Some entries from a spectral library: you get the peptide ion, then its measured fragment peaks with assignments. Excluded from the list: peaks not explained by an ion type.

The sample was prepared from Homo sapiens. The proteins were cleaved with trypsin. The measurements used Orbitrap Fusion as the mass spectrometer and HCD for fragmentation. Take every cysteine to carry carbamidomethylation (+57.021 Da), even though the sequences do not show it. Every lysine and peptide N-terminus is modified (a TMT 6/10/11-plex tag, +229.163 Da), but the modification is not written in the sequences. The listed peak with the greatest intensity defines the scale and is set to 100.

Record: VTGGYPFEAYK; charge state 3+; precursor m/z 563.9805
102.055 3 Imm-E
120.081 4 Imm-F
136.076 19 Imm-Y
217.134 16 int(PF-CO)
230.170 9 tag ion
245.129 11 int(PF)
270.173 2 y2^2
277.118 3 int(FE)
301.244 2 a1
329.239 5 b1
374.171 13 int(PFE)
376.276 36 y1
430.285 2 b2
445.209 2 int(PFEA)
487.308 3 b3
492.275 2 y6^2
516.334 2 a4
539.339 42 y2
544.330 34 b4
610.377 41 y3
679.398 27 a5
707.393 100 b5
721.409 6 y4-H2O
739.420 31 y4
804.447 2 b6
886.488 12 y5
923.521 3 a7
951.514 10 b7
983.543 2 y6
1080.558 3 b8
1151.595 2 b9
Confidence in the match: 99%

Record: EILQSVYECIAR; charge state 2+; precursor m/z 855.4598
101.071 4 Imm-Q
102.055 4 Imm-E
112.087 4 Imm-R-NH3
133.043 8 Imm-C(cam)
136.076 11 Imm-Y
158.092 5 y1-NH3
175.119 42 y1
229.130 8 y2-NH3
230.170 49 tag ion
246.127 5 int(CI-CO)
246.156 6 y2
274.122 4 int(CI)
290.080 3 int(EC)
293.113 6 int(YE)
331.218 28 a1
342.213 4 y3-NH3
359.213 100 b1
359.238 5 y3
444.302 24 a2
453.145 7 int(YEC)
472.297 70 b2
502.245 6 y4-NH3
519.271 34 y4
557.386 7 a3
585.382 54 b3
648.313 9 y5
685.445 7 a4
713.440 45 b4
782.463 12 b5-H2O
794.351 3 y6-NH3
800.473 35 b5
811.377 25 y6
846.455 27 parent-H2O^2
846.951 46 parent-NH3^2
871.544 9 a6
881.529 16 b6-H2O
899.541 50 b6
910.447 17 y7
997.478 53 y8
1062.605 22 b7
1107.531 5 y9-H2O
1108.512 12 y9-NH3
1125.537 58 y9
1163.652 3 a8
1191.647 31 b8
1238.620 67 y10
1464.772 8 b10
1535.786 12 b11
Confidence in the match: 99%

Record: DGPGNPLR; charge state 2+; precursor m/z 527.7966
112.087 2 Imm-R-NH3
157.108 2 y1-H2O
158.092 6 y1-NH3
175.119 60 y1
183.149 5 int(PL-CO)
211.144 4 int(PL)
230.170 19 tag ion
271.176 3 y2-NH3
288.202 1 y2
345.197 43 b1
368.229 23 y3-NH3
374.222 2 a2
385.256 8 y3
402.219 12 b2
482.272 8 y4-NH3
499.301 2 y4
518.790 13 parent-H2O^2
556.292 16 b4
642.341 14 a5
652.322 3 b5-H2O
653.313 2 b5-NH3
653.373 10 y6
670.336 100 b5
693.369 2 y7-NH3
710.395 87 y7
767.389 12 b6
852.479 18 a7
863.445 2 b7-NH3
880.475 26 b7
Confidence in the match: 99%

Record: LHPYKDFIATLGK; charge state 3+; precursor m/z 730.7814
110.071 10 Imm-H
230.170 61 tag ion
235.119 5 int(HP)
315.259 21 a1
343.254 80 b1
376.275 12 y1
433.297 34 y2
452.318 14 a2
480.313 56 b2
546.380 16 y3
549.345 6 b5^2
606.861 57 b6^2
616.697 5 y12^3
617.034 8 y12^3 13C
618.380 3 int(PYK)
647.430 33 y4
680.396 26 b7^2
718.465 47 y5
724.778 9 parent-H2O^3
725.955 7 y9^2
733.406 8 int(PYKD)
736.937 31 b8^2
740.431 4 b4
772.454 15 b9^2
807.484 10 y10^2
813.980 8 b10-H2O^2
822.980 11 b10^2
831.554 12 y6
847.004 4 y11-H2O^2
856.014 100 y11^2
870.516 7 b11-H2O^2
879.521 8 b11^2
880.020 11 b11^2 13C
908.040 4 b12^2
915.532 10 y12-H2O^2
924.543 25 y12^2
925.047 31 y12^2 13C
978.619 26 y7
993.565 4 int(PYKDFI)
1093.649 9 y8
1212.713 3 b6
1711.009 4 y11
Confidence in the match: 99%

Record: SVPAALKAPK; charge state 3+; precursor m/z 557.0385
230.170 100 tag ion
240.134 7 int(PAA)
317.202 22 b1
376.276 71 y1
388.275 20 a2
416.270 34 b2
451.316 10 y4^2
473.329 66 y2
507.857 8 y5^2
543.378 6 y6^2
544.366 20 y3
563.375 21 b7^2
598.892 29 b8^2
627.420 86 y8^2
655.402 13 b5
676.957 15 y9^2
Confidence in the match: 99%